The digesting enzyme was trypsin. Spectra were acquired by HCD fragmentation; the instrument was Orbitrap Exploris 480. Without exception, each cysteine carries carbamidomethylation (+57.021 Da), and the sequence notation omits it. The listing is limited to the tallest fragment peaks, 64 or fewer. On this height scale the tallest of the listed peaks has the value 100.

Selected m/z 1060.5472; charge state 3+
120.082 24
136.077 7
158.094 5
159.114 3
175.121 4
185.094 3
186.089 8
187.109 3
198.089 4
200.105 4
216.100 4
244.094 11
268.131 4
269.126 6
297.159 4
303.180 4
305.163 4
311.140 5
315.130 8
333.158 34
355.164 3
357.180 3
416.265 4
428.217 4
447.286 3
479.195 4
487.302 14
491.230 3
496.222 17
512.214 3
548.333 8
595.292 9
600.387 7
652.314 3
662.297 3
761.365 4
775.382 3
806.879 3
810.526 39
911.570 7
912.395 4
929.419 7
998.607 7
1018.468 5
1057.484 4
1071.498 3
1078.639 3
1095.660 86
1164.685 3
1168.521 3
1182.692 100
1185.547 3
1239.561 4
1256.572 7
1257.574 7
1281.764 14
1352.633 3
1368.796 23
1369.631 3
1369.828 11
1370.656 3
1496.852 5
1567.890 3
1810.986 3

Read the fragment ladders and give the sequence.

Charge 3+ and m/z 1060.5472 put the neutral mass of the precursor at 3178.620 Da.

In the y series, reading runs from the C-terminus and begins at water plus a proton (19.018):
y1 175.121: +156.103 = R
y2 303.180: +128.059 = Q
y3 416.265: +113.085 = L/I
y4 487.302: +71.037 = A
y5 600.387: +113.085 = L/I
y7 810.526: +210.139 = a gap that fits L/I + P (order open)
y8 911.570: +101.044 = T
y9 998.607: +87.037 = S
y10 1095.660: +97.053 = P
y11 1182.692: +87.032 = S
y12 1281.764: +99.072 = V
y13 1368.796: +87.032 = S
y14 1496.852: +128.056 = Q
y15 1567.890: +71.038 = A
y17 1810.986: +243.096 = a gap that fits D + Q, or E + N, or G + W (order open)
Beyond the last y ion, up to the whole peptide (MH+): 1368.64 = residues left unassigned

The b series is read from the N-terminus and starts from a proton (1.007):
b2 186.089: +185.082 = a gap that fits A + N, or G + Q (order open)
b3 333.158: +147.069 = F
b4 496.222: +163.064 = Y
b5 595.292: +99.070 = V
b6 652.314: +57.022 = G
b8 929.419: +277.105 = a gap that fits N + Y (order open)
b9 1057.484: +128.065 = Q
b10 1185.547: +128.063 = Q
b11 1256.572: +71.025 = A

Given the precursor mass, the b ion at 1256.572 and the y ion at 1810.986 break bonds that are 113.08 apart: L/I

These singly charged ions give only part of the sequence: <185.082>FYVG<277.105>QQAL<243.096>AQSVSPST<210.139>LALQR. Leu and Ile weigh the same, so both are written L.

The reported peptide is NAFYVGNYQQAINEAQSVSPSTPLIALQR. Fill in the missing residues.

The gap of 185.082 is NA, calculated 185.080.
The gap of 277.105 is NY, calculated 277.106.
The gap of 243.096 is NE, calculated 243.086.
The gap of 210.139 is PL, calculated 210.137.
Whole peptide: calculated 3178.605 Da, measured 3178.620.

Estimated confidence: 99%
Fragment matches:
mz,ion
120.08,imm. F
136.08,imm. Y
158.09,a2
159.11,internal SV-CO
175.12,y1
185.09,internal SP
186.09,b2
187.11,internal SV
198.09,internal QS-H2O
200.11,internal QA
216.10,internal QS
244.09,internal NE
303.18,y2
305.16,a3
311.14,internal FY
315.13,internal NEA
333.16,b3
357.18,internal INE
416.27,y3
428.22,internal AINE
447.29,y8-H2O^2
479.20,b4-NH3
487.30,y4
491.23,internal YQQA
496.22,b4
548.33,y10^2
595.29,b5
600.39,y5
652.31,b6
810.53,y7
911.57,y8
912.40,b8-NH3
929.42,b8
998.61,y9
1057.48,b9
1078.64,y10-NH3
1095.66,y10
1164.69,y11-H2O
1168.52,b10-NH3
1182.69,y11
1185.55,b10
1239.56,b11-NH3
1256.57,b11
1257.57,b11+i
1281.76,y12
1352.63,b12-NH3
1368.80,y13
1496.85,y14
1567.89,y15
1810.99,y17